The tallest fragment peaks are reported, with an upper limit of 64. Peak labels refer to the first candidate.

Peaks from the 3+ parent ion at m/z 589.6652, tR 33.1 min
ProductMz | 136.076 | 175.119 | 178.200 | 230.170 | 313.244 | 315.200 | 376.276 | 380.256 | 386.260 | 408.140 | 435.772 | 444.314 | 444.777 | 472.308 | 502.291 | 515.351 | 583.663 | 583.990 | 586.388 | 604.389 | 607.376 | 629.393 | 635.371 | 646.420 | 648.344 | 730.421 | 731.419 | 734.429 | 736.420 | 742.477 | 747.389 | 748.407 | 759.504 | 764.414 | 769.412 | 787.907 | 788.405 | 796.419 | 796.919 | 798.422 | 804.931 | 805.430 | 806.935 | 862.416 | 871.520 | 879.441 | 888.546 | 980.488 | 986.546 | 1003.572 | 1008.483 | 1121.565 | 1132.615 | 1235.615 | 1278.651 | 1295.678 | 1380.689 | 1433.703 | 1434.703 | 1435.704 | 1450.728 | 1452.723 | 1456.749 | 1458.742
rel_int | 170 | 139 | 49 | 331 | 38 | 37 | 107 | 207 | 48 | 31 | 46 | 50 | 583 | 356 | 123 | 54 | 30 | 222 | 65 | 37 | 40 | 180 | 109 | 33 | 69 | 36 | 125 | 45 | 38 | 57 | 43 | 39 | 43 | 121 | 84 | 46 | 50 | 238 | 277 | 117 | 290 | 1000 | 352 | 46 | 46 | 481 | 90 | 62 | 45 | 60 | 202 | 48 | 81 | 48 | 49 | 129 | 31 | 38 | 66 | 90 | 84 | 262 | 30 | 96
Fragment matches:
y_1: 175.119
y_3: 646.420
y_4: 759.504
y_4^2: 380.256
y_5: 888.546
y_5^2: 444.777
y_6: 1003.572
y_6^2: 502.291
y_7: 1132.615
y_8: 1295.678
y_8^2: 648.344
b_2: 472.308
b_3: 635.371
b_4: 764.414
b_5: 879.441
b_6: 1008.483
b_7: 1121.565
b_8: 1235.615
y_2-NH3: 515.351
y_3-NH3: 629.393
y_3-NH3^2: 315.200
y_4-NH3: 742.477
y_5-NH3: 871.520
y_5-H2O^2: 435.772
y_6-NH3: 986.546
y_8-NH3: 1278.651
b_4-NH3: 747.389
b_5-NH3: 862.416
a_2: 444.314
a_3: 607.376
a_4: 736.420
a_6: 980.488
precursor-H2O^3: 583.663
precursor-NH3^3: 583.990
int YED: 408.140
imm. Y: 136.076
intact tag: 230.170
Plausible peptides:
1) NK(tmt)YEDEINK(tmt)R | firm
Formula: C71[13C]8H129N19[15N]2O24 | Theoretical neutral mass: 1765.9728 Da | Precursor mass error: +0.5 ppm | Explained intensity: 55% | Backbone bonds with an ion: 8 of 9 | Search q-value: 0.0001

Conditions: Taxon: Mus musculus. The sample: run type: fraction series; material: liver; genotype: Hlcs floxed; time: 24 h fasted; tmt mix: eGFP-injected control and iCre-injected Hlcs liver knockout; fraction: 18. Proteins were proteolysed with trypsin. Mass spectrometer Orbitrap Fusion Lumos, fragmentation HCD.